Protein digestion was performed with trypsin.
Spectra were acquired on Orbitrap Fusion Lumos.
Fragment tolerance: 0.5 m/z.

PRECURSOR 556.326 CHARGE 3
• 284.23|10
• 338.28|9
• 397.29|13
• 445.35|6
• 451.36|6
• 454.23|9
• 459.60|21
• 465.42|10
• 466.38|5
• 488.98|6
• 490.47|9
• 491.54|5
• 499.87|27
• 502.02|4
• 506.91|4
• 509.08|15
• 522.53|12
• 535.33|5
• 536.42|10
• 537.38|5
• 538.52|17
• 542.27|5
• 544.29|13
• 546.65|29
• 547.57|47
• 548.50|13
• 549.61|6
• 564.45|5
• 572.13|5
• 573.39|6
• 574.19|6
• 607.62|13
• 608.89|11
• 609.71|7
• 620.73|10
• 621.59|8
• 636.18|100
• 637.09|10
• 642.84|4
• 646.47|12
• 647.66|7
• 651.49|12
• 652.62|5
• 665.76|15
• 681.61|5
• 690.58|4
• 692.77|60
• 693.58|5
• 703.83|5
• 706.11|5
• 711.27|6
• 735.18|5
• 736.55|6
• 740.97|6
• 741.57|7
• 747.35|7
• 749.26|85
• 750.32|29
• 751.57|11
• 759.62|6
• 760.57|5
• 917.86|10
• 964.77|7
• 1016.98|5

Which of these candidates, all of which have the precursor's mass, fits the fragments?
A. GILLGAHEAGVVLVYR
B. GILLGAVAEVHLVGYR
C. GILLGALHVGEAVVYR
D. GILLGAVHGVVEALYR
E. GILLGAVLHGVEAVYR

D. Per candidate, the matched b and y ions number 11 for A, 13 for B, 14 for C, 21 for D and 16 for E.

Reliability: high, 99%
Peaks accounted for:
m/z 284.23: b3
m/z 338.28: y2
m/z 397.29: b4
m/z 451.36: y3
m/z 454.23: y8 2+ or b5
m/z 459.60: b10 2+
m/z 499.87: y14 3+ or b11-H2O 2+
m/z 509.08: b11 2+
m/z 522.53: y4 or y9 2+
m/z 572.13: y10 2+
m/z 573.39: b12 2+
m/z 607.62: y11 2+
m/z 608.89: b13 2+
m/z 636.18: y12 2+
m/z 651.49: y5
m/z 652.62: y5 isotope
m/z 665.76: b14 2+
m/z 692.77: y13 2+
m/z 749.26: y14 2+